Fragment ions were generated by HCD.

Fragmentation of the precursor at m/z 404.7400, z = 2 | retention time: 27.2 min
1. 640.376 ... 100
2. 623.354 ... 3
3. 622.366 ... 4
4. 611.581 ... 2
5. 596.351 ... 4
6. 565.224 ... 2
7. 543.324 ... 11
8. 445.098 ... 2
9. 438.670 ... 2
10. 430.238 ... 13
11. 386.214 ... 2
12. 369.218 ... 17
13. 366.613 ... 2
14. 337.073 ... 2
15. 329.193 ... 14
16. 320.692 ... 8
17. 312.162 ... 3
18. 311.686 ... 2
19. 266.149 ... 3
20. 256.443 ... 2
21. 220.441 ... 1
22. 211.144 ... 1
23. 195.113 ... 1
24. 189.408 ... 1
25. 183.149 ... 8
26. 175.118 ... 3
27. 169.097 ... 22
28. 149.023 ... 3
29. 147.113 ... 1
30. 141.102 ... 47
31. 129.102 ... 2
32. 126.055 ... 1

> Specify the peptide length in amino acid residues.
Residue count: 8.

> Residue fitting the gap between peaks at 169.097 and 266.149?
Spacing 97.052 -> proline (P), residue mass 97.053.

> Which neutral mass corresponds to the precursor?
Neutral mass: 807.465 Da; formula: (m/z − 1.00728) × 2.

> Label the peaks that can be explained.
m/z 141.102: a2+
m/z 169.097: b2+
m/z 175.118: y1+
m/z 183.149: int(PL-CO)
m/z 195.113: int(PP)
m/z 211.144: int(PL)
m/z 266.149: b3+
m/z 311.686: y6-H2O++
m/z 312.162: y3-NH3+
m/z 320.692: y6++
m/z 329.193: y3+
m/z 369.218: y7++
m/z 430.238: y4+
m/z 543.324: y5+
m/z 622.366: y6-H2O+
m/z 623.354: y6-NH3+
m/z 640.376: y6+

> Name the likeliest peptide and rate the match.
APPLTPGR - 90%

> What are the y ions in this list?
y1, y3, y4, y5, y6 and y7.